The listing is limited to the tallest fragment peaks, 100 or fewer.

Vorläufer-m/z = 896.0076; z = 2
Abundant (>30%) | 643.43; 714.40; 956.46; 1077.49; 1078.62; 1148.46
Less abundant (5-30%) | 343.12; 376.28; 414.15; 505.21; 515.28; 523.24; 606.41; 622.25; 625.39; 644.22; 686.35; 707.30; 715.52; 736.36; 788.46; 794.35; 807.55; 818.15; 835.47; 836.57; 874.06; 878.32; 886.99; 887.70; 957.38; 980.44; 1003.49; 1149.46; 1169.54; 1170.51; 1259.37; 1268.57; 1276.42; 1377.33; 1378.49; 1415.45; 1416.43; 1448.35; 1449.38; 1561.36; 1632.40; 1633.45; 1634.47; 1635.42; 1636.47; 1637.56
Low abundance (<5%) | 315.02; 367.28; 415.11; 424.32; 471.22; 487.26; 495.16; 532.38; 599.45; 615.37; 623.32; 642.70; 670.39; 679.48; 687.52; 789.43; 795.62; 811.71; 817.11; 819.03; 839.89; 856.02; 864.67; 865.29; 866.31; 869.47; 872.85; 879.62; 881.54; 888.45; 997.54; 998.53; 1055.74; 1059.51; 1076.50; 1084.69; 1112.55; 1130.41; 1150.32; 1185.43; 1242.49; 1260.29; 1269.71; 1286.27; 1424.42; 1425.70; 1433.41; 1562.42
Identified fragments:
376.28  y1
505.21  y2
606.41  y3
707.30  y4
794.35  y5
1077.49  y7
1148.46  y8
1377.33  y10
343.12  b1
414.15  b2
515.28  b3
643.43  b4
714.40  b5
997.54  b7
1084.69  b8
1185.43  b9
1415.45  b11
1059.51  y7-H2O
1130.41  y8-H2O
625.39  b4-H2O
1268.57  b10-H2O
315.02  a1
615.37  a4
686.35  a5
886.99  prec-H2O 2+
887.70  prec-NH3 2+
415.11  b2 isotope
715.52  b5 isotope
998.53  b7 isotope
1078.62  y7 isotope
1149.46  y8 isotope
1378.49  y10 isotope
1416.43  b11 isotope
Candidates:
1. [+229.1629]-LATQAPWSTTEK[+229.1629] (99%)
Modifications: a TMT 6/10/11-plex tag on the N-terminus and a TMT 6/10/11-plex tag on K12; Calculated monoisotopic mass: 1789.9980 Da; Matched intensity: 56%; Cleavages seen: 10 of 11; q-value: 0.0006; Residues the ladder does not order: P6-W7

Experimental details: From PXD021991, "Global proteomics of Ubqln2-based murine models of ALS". The study's record names Homo sapiens and Mus musculus. The sample: material: hippocampus; tmt channels: Ubqln2 knockout and wild type littermates mixed; method: TMT10-plex SPS-MS3, Orbitrap Fusion; fraction: 1. Digested with trypsin. The peptide ions were fragmented by CID. Fragment masses are of low resolution, good to about 0.5 m/z.